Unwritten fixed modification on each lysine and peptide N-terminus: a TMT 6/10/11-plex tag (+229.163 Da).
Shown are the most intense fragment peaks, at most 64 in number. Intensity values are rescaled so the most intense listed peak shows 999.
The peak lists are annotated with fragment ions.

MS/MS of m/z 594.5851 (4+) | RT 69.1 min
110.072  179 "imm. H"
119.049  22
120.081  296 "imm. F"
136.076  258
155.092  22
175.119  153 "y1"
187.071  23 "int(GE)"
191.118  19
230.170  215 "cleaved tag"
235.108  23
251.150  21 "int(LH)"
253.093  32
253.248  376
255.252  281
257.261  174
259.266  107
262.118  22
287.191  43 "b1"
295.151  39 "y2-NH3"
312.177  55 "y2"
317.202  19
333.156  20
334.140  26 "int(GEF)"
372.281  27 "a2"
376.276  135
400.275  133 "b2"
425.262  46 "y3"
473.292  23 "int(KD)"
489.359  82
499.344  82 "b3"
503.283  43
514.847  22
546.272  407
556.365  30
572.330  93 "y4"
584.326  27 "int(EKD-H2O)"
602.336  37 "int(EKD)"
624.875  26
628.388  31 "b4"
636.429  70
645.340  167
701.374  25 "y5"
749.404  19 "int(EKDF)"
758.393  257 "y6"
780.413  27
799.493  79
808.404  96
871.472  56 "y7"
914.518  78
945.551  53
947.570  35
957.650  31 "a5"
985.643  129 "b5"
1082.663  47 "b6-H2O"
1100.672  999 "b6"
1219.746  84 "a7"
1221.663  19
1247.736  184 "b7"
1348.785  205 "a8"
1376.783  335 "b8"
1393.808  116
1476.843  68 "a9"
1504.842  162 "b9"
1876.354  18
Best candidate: GLVEKDFEQIGEFLHR
Confidence: high
Also possible: none close
Modifications: only the fixed ones | Monoisotopic mass: 2374.3051 Da | Precursor mass error: +2.6 ppm | Backbone bonds with an ion: 15 of 15 | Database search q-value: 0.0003 | Observed mass: 2374.311 Da

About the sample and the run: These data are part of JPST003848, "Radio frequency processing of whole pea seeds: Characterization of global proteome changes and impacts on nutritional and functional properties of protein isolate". Taxonomy: Lathyrus oleraceus subsp. oleraceus. Conditions of this sample: material: seed protein isolate. Peptides were produced with trypsin as the protease. What were the spectra measured on? Q Exactive.